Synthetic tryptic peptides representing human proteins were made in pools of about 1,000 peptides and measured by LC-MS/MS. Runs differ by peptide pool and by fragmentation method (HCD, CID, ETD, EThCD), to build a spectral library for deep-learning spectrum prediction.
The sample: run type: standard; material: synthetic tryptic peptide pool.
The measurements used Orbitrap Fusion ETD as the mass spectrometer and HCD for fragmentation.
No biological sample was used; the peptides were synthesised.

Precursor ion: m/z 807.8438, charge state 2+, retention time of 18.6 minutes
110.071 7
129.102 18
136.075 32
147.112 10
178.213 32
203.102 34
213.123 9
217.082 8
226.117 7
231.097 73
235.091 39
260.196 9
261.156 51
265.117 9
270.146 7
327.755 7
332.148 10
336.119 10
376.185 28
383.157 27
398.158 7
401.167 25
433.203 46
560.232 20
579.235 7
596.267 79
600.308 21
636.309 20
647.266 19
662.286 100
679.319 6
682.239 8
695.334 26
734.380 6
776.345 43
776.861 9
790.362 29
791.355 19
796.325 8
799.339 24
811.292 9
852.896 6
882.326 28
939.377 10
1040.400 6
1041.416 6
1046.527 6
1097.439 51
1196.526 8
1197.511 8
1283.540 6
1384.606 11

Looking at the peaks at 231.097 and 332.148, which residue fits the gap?
That is a gap of 101.051, so it matches threonine (T) (residue mass 101.048).

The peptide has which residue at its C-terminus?
Glutamate (E).

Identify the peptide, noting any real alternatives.
TETSVGTYESHSTSE
Assignment confidence: 0.99

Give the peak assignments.
110.07 H immonium | 136.08 Y immonium | 203.10 a2 | 217.08 y2-H2O | 231.10 b2 | 235.09 y2 | 332.15 b3 | 401.17 b4-H2O | 560.23 y5 | 647.27 y6 | 799.34 precursor-NH3²⁺ | 939.38 y8 | 1040.40 y9 | 1041.42 y9 isotope | 1097.44 y10 | 1196.53 y11 | 1197.51 y11 isotope | 1283.54 y12 | 1384.61 y13